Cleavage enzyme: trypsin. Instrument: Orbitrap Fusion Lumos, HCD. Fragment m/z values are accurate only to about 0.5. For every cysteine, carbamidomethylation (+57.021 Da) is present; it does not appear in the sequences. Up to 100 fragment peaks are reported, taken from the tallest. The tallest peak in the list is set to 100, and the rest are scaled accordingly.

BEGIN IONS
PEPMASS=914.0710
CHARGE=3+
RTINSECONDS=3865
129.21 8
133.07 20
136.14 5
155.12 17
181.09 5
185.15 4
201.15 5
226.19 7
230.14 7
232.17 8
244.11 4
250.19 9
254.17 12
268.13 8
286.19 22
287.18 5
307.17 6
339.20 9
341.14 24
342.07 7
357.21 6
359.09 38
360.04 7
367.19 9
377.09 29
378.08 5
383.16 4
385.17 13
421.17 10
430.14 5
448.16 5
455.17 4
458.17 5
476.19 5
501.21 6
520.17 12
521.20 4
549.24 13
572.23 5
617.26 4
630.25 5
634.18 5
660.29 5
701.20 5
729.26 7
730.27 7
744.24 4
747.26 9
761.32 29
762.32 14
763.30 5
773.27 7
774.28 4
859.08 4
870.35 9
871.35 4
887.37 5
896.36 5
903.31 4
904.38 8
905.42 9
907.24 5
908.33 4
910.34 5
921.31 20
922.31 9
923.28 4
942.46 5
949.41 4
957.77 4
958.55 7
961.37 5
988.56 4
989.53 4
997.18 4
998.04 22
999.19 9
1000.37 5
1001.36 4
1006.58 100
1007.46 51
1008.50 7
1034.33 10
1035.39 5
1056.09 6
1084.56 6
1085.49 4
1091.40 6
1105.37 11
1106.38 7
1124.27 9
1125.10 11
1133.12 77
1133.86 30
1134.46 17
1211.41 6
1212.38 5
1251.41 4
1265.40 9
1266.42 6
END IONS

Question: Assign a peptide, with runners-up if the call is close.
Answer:
- ESCVPGVPSGYDNLCALCPDKNCK (99%)

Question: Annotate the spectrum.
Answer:
immonium Y: 136.14
y2: 307.17
b3-H2O: 359.09
b3-H2O iso1: 360.04
b3: 377.09
b3 iso1: 378.08
y3: 421.17
b4-H2O: 458.17
b4: 476.19
y4: 549.24
b6: 630.25
b7: 729.26
y12²⁺: 747.26
y6: 761.32
y6 iso1: 762.32
y7-H2O: 903.31
y7-NH3: 904.38
y15-H2O²⁺: 905.42
b17²⁺: 910.34
y7: 921.31
y7 iso1: 922.31
y17²⁺: 1006.58
y8: 1034.33
y8 iso1: 1035.39
y18²⁺: 1056.09
y19²⁺: 1084.56
y9 or a11: 1105.37
y20²⁺: 1133.12
y10: 1265.40
y10 iso1: 1266.42